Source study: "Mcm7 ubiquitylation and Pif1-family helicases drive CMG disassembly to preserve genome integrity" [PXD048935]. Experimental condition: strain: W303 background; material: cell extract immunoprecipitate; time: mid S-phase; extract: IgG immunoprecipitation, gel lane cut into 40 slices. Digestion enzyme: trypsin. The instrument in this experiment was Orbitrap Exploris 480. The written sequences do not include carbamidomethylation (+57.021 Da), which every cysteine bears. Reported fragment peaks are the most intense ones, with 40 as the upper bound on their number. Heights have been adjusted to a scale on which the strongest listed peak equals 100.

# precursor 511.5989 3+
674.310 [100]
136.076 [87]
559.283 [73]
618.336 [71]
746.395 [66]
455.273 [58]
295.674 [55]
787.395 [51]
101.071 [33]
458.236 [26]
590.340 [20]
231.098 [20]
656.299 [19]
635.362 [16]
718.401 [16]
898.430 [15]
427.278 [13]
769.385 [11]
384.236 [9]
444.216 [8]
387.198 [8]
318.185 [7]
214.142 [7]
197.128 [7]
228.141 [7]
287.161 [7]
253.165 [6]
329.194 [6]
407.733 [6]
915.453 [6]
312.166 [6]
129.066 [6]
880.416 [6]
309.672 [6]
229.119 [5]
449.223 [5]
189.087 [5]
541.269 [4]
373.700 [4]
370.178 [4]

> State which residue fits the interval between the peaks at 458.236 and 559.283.
Observed difference: 101.047. Matching residue: threonine (T). Residue mass: 101.048.

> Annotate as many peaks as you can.
231.098: y2+; 387.198: y3+; 458.236: y4+; 559.283: y5+; 674.310: y6+; 787.395: y7+; 915.453: y8+; 384.236: b3+; 455.273: b4+; 228.141: b4++; 618.336: b5+; 309.672: b5++; 746.395: b6+; 373.700: b6++; 541.269: y5-H2O+; 656.299: y6-H2O+; 769.385: y7-H2O+; 898.430: y8-NH3+; 449.223: y8-H2O++; 253.165: b2-NH3+; 427.278: a4+; 590.340: a5+; 718.401: a6+; 229.119: LD internal; 329.194: TAR internal; 101.071: immonium Q; 136.076: immonium Y

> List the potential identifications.
* IRNAYQLDTARPD [secure, 99%]

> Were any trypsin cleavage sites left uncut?
Yes; the enzyme missed 1, after R2.

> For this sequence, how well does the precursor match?
The error is +0.4 ppm, given a calculated m/z of 511.5987.